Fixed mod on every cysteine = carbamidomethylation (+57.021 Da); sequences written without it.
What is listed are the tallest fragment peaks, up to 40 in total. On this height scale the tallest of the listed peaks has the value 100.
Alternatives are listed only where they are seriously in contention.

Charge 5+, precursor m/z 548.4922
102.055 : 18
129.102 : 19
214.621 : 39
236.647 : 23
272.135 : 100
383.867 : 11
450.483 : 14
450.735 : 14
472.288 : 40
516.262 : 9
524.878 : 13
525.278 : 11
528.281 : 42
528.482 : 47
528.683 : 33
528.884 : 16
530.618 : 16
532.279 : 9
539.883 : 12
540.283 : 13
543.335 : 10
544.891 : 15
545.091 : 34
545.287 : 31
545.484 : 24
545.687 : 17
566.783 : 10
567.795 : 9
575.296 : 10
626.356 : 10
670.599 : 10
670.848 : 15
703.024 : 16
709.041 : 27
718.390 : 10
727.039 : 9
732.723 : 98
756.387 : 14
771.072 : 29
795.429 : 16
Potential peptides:
#1 RRDDAPRPGQPGGQGPRPAGTAAPVRT, probability 90%
Modifications: none | Elemental formula: C113H188N44O36 | Calculated mass: 2737.4233 Da | Precursor mass error: +0.5 ppm | Matched intensity: 50% | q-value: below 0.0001 | Order not fixed by the main ion series: R1-D3, A5-Q10, P11-G12, G13-A23, P24-T27
Assignments: 102.06 [y1-H2O], 214.62 [b3++], 236.65 [y4++], 272.14 [b4++], 383.87 [b10+++], 472.29 [y4], 530.62 [y17+++], 544.89 [precursor-H2O^5], 545.09 [precursor-NH3^5], 545.29 [precursor-NH3^5 iso1], 545.48 [precursor-NH3^5 iso2], 545.69 [precursor-NH3^5 iso3], 566.78 [b10-NH3++], 575.30 [b10++], 718.39 [y15++], 756.39 [b23+++], 771.07 [y24+++], 795.43 [y17++]

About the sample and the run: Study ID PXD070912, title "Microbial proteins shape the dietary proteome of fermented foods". Bead-beating lysis in 5% SDS, S-Trap digestion with trypsin, 1 µg peptides on 75 cm PepMap C18 nanoLC, 140 min gradient, Orbitrap Exploris 480 DDA top-15. Sample conditions: material: tempeh; extract: SDS lysate, S-Trap tryptic peptides. Proteins were proteolysed with trypsin. How were the spectra acquired? On Orbitrap Exploris 480, using HCD.